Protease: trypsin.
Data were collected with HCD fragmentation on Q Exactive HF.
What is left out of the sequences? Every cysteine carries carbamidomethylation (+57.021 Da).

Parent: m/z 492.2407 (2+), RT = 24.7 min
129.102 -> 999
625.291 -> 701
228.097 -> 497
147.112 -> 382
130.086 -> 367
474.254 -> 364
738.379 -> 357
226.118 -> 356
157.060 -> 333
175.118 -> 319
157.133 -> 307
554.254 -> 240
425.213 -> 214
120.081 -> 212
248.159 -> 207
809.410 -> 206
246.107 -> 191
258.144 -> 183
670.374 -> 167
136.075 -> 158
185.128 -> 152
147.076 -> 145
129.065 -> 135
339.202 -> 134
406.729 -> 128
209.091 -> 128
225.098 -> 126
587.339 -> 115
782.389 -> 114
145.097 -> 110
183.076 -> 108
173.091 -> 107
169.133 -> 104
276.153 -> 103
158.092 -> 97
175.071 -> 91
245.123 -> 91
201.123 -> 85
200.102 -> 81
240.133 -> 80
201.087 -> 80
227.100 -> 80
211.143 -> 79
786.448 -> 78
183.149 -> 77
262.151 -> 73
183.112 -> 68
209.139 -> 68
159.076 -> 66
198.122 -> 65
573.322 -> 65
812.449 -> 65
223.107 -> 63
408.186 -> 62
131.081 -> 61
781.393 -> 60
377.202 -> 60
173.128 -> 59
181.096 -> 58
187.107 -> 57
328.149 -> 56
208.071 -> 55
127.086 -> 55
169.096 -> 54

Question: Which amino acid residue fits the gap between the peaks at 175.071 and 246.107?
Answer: A gap of 71.036 fits alanine (A), residue mass 71.037.

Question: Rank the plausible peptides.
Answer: SSALAEYSR
Chance of being right: 0.99

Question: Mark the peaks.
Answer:
136.075 → imm(Y)
147.076 → a2
157.060 → b2-H2O
158.092 → y1-NH3
175.071 → b2
175.118 → y1
228.097 → b3-H2O
245.123 → y2-NH3
246.107 → b3
262.151 → y2
408.186 → y3-NH3
425.213 → y3
554.254 → y4
625.291 → y5
738.379 → y6
809.410 → y7
Apparently also in the isolation window: ATPQIPETK (2+), giving y1 147.112, b2 173.091, y2 248.159, y3 377.202, y4 474.254, y5 587.339, y7 812.449